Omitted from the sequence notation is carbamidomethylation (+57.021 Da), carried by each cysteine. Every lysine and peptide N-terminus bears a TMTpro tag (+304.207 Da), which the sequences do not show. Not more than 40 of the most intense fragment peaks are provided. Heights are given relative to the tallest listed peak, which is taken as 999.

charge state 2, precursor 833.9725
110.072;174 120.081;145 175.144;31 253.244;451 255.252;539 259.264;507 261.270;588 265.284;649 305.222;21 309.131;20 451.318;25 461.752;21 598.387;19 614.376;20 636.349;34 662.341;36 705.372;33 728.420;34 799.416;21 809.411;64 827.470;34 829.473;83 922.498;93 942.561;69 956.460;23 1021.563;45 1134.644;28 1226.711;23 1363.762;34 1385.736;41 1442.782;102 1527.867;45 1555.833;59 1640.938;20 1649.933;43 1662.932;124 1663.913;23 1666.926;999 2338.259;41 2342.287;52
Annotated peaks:
ion	m/z
y1	451.32
y2	598.39
b6	956.46
p	1666.93
immonium F	120.08
Interpretation: NSTFSDIFK
Chance of being right: 0.90
Molecular formula: C64[13C]14H121N13[15N]4O22 | From protein: Transketolase (Tkt, G3GUU5) | Protein positions: 344-352 | Order not fixed by the main ion series: N1-D6
Likely co-fragmented peptide: NNEFIVIHNGIITNYK [z=3] - b3 662.34, b4 809.41, y4 829.47, b5 922.50, y5 942.56, b6 1021.56, b7 1134.64, y8 1226.71, y9 1363.76

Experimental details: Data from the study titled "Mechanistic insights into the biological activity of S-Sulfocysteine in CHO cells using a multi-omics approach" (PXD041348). Material from Cricetulus griseus was analysed. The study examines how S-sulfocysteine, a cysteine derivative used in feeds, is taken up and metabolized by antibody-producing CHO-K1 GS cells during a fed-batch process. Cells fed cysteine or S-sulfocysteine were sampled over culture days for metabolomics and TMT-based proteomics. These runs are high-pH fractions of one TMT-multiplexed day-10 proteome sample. Recorded for this sample: run type: fraction series; strain: CHO-K1 GS; material: cells; extract: tryptic peptides, high pH reversed-phase fraction; fraction: fraction 4. Digested with trypsin. The peptides were measured on timsTOF Pro.